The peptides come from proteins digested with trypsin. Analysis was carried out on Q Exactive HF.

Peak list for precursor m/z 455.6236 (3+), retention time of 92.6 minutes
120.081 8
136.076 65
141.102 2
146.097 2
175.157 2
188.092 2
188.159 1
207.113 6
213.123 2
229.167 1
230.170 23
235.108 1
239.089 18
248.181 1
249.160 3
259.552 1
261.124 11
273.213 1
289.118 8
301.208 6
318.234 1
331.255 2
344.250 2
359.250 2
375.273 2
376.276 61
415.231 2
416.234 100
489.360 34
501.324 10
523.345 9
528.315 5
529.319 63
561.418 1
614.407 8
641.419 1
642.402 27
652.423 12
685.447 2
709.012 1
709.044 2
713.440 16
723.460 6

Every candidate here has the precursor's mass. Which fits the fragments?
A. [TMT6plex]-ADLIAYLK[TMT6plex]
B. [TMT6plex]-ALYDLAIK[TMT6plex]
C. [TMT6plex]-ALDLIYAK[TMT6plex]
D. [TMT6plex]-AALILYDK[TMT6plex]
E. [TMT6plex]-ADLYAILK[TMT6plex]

Option A. b and y ions matched in the spectrum: 9 for A, 3 for B, 5 for C, 2 for D and 5 for E.

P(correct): 0.99
Peak annotations:
  136.076 imm(Y)
  207.113 int(AY-CO)
  230.170 whole tag
  235.108 int(AY)
  273.213 a1
  301.208 b1
  359.250 y1-NH3
  376.276 y1
  416.234 b2
  489.360 y2
  501.324 a3
  529.319 b3
  614.407 a4
  642.402 b4
  652.423 y3
  685.447 a5
  713.440 b5
  723.460 y4